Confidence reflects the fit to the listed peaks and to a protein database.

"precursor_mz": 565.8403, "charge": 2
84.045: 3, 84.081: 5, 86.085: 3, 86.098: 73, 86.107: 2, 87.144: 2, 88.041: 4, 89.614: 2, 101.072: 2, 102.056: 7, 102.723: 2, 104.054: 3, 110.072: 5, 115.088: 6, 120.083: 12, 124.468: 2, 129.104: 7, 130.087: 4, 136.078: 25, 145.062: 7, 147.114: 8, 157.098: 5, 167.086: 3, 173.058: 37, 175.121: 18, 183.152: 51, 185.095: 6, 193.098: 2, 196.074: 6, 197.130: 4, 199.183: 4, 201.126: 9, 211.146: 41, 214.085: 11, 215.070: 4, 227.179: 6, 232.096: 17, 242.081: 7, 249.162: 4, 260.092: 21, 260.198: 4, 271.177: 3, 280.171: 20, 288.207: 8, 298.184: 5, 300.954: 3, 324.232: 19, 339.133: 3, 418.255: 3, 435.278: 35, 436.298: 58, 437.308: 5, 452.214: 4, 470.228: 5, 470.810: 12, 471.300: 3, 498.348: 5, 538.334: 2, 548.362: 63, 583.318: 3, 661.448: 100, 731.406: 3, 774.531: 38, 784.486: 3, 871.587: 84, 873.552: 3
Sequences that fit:
  DGSPLLLFLR | 99%
Mods: none
Elemental formula: C53H87N13O14
Theoretical neutral mass: 1129.6495 Da
Intensity explained: 80%
Backbone bonds with an ion: 8 of 9
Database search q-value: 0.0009
Source protein: Nucleolar protein 9 (NOP9, Q86U38)
Position in protein: 315-324
What each peak is: imm. L/I 86.098, a(1) 88.041, imm. F 120.083, a(2) 145.062, internal-SP-CO 157.098, b(2) 173.058, y(1) 175.121, internal-PL-CO 183.152, internal-SP 185.095, internal-LL-CO 199.183, internal-PL 211.146, internal-LL 227.179, a(3) 232.096, b(3)-H2O 242.081, b(3) 260.092, y(2)-NH3 271.177, y(2) 288.207, internal-PLL 324.232, b(4)-H2O 339.133, y(3)-NH3 418.255, y(3) 435.278, y(7)++ 436.298, b(5) 470.228, y(8)-H2O++ 470.810, y(8)-NH3++ 471.300, y(4) 548.362, b(6) 583.318, y(5) 661.448, y(6) 774.531, y(7) 871.587

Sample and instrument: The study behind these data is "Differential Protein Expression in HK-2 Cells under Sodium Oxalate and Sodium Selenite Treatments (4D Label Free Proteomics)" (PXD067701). The origin of the sample is Homo sapiens. Sample details: strain: HK-2; material: cells; treatment: sodium oxalate. Digested with trypsin. The instrument was Q Exactive, and the fragmentation method was HCD.